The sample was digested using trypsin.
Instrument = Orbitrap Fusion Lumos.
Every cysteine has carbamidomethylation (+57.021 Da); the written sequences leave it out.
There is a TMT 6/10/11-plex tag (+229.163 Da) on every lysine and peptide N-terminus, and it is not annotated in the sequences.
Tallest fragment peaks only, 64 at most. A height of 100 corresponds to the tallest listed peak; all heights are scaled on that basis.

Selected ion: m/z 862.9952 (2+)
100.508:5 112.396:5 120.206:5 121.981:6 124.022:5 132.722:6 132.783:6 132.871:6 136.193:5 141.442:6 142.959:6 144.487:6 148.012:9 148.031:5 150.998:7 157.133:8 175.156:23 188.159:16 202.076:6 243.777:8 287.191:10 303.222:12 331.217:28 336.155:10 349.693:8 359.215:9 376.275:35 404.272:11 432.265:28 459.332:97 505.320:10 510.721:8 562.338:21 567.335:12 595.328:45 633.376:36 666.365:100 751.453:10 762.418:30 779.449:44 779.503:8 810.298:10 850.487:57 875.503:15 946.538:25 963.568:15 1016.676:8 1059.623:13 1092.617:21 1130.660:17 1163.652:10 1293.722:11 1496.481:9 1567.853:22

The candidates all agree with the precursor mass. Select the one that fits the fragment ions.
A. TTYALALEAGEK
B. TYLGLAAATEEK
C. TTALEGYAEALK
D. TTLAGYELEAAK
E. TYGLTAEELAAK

Candidate A: TTYALALEAGEK.

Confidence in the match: 0.99
Labelled peaks: 303.222 (a(1)); 331.217 (b(1)); 336.155 (internal-TYA); 376.275 (y(1)); 404.272 (a(2)); 432.265 (b(2)); 505.320 (y(2)); 562.338 (y(3)); 567.335 (a(3)); 595.328 (b(3)); 633.376 (y(4)); 666.365 (b(4)); 751.453 (a(5)); 762.418 (y(5)); 779.449 (b(5)); 850.487 (b(6)); 875.503 (y(6)); 946.538 (y(7)); 963.568 (b(7)); 1059.623 (y(8)); 1092.617 (b(8)); 1130.660 (y(9)); 1163.652 (b(9)); 1293.722 (y(10))